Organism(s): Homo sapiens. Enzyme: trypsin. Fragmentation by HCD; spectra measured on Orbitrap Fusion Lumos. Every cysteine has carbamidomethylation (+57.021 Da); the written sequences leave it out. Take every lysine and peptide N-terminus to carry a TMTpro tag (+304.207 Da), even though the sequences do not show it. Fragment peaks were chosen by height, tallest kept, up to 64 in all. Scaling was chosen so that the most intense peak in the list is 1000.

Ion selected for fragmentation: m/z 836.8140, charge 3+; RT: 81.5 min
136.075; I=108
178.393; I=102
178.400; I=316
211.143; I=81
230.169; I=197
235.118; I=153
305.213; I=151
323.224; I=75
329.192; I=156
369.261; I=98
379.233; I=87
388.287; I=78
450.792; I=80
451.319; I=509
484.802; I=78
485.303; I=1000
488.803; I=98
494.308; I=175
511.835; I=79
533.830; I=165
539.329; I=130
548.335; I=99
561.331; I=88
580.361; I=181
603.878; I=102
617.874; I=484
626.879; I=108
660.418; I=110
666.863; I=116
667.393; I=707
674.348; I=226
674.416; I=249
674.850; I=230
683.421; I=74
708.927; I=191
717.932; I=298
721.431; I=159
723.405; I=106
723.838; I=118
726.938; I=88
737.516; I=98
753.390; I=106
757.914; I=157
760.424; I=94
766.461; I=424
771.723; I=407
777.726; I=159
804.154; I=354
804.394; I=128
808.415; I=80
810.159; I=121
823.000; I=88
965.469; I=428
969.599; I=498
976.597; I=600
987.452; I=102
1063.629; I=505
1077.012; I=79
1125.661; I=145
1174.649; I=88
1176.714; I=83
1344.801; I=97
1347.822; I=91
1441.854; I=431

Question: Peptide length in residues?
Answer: Residues: 14.

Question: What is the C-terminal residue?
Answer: K = lysine.

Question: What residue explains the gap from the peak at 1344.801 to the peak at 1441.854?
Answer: They sit 97.053 apart, and that matches proline (P) (residue mass 97.053).

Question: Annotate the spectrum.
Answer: 451.319: y1+ | 580.361: y2+ | 667.393: y3+ | 766.461: y4+ | 976.597: y6+ | 488.803: y6++ | 1063.629: y7+ | 1176.714: y8+ | 1344.801: y10+ | 1441.854: y11+ | 721.431: y11++ | 737.516: b1+ | 369.261: b1++ | 450.792: b2++ | 666.863: b6++ | 723.405: b7++ | 969.599: b3-H3PO4+ | 485.303: b3-H3PO4++ | 533.830: b4-H3PO4++ | 617.874: b6-H3PO4++ | 1347.822: b7-H3PO4+ | 674.416: b7-H3PO4++ | 717.932: b8-H3PO4++ | 757.914: b8-H2O++ | 823.000: b10-H3PO4++ | 804.154: precursor-H3PO4+++ | 211.143: int. PL | 379.233: int. PPAI | 136.075: immonium Y | 305.213: tag ion

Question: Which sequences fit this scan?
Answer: KYS[+79.9663]PPAISPLVSEK
Reliability: 99%

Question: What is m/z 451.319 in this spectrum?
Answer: The ion y1+ accounts for m/z 451.319: the last residue (K), charge 1+.

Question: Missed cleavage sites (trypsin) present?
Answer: Missed cleavages: 1; C-terminal to K1.

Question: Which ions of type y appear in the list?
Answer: y1, y2, y3, y4, y6, y7, y8, y10 and y11.